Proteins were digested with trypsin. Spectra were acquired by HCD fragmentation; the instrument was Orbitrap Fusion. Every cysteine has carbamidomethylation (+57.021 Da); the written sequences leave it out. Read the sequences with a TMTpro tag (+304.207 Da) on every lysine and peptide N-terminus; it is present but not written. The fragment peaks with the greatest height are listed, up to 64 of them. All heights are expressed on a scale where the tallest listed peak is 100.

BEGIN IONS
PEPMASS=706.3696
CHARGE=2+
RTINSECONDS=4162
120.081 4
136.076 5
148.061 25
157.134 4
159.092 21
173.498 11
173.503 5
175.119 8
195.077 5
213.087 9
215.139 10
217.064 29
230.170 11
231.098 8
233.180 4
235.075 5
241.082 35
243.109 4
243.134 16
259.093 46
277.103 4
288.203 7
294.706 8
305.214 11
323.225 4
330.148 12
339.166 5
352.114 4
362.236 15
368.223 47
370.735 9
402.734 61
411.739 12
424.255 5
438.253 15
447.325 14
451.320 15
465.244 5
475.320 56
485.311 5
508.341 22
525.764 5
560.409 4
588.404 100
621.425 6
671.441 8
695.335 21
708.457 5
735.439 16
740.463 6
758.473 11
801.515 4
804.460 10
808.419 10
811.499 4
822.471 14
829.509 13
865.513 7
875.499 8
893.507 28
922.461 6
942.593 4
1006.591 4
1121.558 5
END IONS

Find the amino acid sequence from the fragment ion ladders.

With m/z 706.3696 and charge 2+, the precursor has a neutral mass of 1410.725 Da.

b-ion series, N-terminus onward, starting at 1.007 (a proton):
b1 362.236: +361.229 = G with the terminal +304.21
b2 475.320: +113.084 = L/I
b3 588.404: +113.084 = L/I
b4 735.439: +147.035 = M(+15.99)
b5 822.471: +87.032 = S
b6 893.507: +71.036 = A
b7 1006.591: +113.084 = L/I
MH+ less water exceeds the last b ion by 387.13, corresponding to an unassigned stretch

Partial sequence: GLLM[Oxidation]SAL[387.13 Da]. Any L could be I.

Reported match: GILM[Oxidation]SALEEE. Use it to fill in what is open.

Gap 387.13 -> EEE (387.128)
The whole peptide comes to 1410.724 Da, against 1410.725 measured.

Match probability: 0.99
Labelled peaks: 148.061 -> y1 | 259.093 -> y2-H2O | 277.103 -> y2 | 305.214 -> intact tag | 362.236 -> b1 | 447.325 -> a2 | 475.320 -> b2 | 560.409 -> a3 | 588.404 -> b3 | 671.441 -> b4-CH4SO | 735.439 -> b4 | 758.473 -> b5-CH4SO | 804.460 -> b5-H2O | 822.471 -> b5 | 829.509 -> b6-CH4SO | 865.513 -> a6 | 875.499 -> b6-H2O | 893.507 -> b6 | 942.593 -> b7-CH4SO | 1006.591 -> b7